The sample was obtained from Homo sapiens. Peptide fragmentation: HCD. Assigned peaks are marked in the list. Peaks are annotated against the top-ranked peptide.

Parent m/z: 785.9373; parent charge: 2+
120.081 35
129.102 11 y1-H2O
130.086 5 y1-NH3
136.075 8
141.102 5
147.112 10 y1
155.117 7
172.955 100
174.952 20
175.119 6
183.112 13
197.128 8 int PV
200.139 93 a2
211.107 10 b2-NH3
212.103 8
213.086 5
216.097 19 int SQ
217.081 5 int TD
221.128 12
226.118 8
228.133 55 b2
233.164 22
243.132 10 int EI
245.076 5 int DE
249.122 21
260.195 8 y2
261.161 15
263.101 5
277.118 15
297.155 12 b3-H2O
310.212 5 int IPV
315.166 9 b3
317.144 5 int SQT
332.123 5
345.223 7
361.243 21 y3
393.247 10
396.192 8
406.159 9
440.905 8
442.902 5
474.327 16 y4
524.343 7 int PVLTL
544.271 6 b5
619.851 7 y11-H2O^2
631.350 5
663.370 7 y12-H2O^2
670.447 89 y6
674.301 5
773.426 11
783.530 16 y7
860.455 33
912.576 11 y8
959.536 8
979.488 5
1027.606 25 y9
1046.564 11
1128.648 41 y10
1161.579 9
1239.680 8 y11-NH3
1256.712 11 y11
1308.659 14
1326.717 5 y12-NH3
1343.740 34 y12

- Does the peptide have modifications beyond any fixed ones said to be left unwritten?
  No modification to report.

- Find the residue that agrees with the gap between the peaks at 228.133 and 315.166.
  The gap equals 87.033 and corresponds to serine (S), which has a residue mass of 87.032.

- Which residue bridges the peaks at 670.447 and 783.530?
  The residue mass of leucine or isoleucine (L/I) is 113.084, which matches the gap of 113.083.

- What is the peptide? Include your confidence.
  {"NLSQTDEIPVLTLK": "99%"}